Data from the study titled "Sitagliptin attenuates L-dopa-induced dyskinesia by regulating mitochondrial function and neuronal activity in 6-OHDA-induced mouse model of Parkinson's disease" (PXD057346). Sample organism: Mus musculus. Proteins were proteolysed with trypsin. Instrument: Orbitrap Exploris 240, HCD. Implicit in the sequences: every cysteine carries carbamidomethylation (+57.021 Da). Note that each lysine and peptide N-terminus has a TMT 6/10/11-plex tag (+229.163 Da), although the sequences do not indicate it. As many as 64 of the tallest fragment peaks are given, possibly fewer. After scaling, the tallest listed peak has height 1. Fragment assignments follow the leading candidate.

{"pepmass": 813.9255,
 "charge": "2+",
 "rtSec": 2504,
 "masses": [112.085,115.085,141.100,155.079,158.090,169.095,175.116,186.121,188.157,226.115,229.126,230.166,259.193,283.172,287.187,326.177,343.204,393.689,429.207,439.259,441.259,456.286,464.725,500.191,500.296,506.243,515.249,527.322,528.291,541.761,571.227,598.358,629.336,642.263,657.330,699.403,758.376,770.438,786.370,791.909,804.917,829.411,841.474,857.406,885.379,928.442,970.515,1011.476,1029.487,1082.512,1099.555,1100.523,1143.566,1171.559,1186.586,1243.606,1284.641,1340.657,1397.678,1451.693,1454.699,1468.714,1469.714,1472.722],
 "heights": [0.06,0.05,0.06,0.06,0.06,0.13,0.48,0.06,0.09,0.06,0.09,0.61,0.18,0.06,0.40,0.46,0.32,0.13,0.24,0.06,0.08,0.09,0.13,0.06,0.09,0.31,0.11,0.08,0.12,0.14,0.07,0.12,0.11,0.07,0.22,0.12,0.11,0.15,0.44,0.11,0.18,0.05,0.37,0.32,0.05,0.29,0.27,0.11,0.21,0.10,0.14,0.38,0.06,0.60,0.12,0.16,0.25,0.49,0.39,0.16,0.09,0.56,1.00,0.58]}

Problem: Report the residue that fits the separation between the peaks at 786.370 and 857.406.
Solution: A residue mass of 71.037, that of alanine (A), matches the observed gap of 71.036.

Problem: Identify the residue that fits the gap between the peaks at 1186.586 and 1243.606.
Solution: A difference of 57.020 is observed; it matches glycine (G), residue mass 57.021.

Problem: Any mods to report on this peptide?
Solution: None.

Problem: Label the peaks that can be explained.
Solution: 175.116 is y1 +R | 343.204 is y3 +PA | 456.286 is y4 +L | 527.322 is y5 +A | 598.358 is y6 +A | 699.403 is y7 +T | 770.438 is y8 +A | 841.474 is y9 +A | 970.515 is y10 +E | 1099.555 is y11 +E | 1186.586 is y12 +S | 1243.606 is y13 +G | 1340.657 is y14 +P | 287.187 is b1 +G | 441.259 is b3 +PG | 528.291 is b4 +S | 657.330 is b5 +E | 786.370 is b6 +E | 857.406 is b7 +A | 928.442 is b8 +A | 1029.487 is b9 +T | 1100.523 is b10 +A | 1171.559 is b11 +A | 1284.641 is b12 +L | 158.090 is y1-NH3 | 229.126 is y2-NH3 | 326.177 is y3-NH3 | 439.259 is y4-NH3 | 1011.476 is b9-H2O | 1082.512 is b10-H2O | 259.193 is a1 | 500.296 is a4 | 629.336 is a5 | 758.376 is a6 | 829.411 is a7 | 1143.566 is a11 | 804.917 is prec-H2O^2 | 141.100 is PA-CO internal | 155.079 is PG internal | 169.095 is PA internal | 500.191 is PGSEE internal | 571.227 is PGSEEA internal | 112.085 is imm. R-NH3 | 230.166 is tag ion

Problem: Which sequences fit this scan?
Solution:
#1 GPGSEEAATAALPAR (0.99)

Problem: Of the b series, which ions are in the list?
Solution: b1, b3, b4, b5, b6, b7, b8, b9, b10, b11 and b12.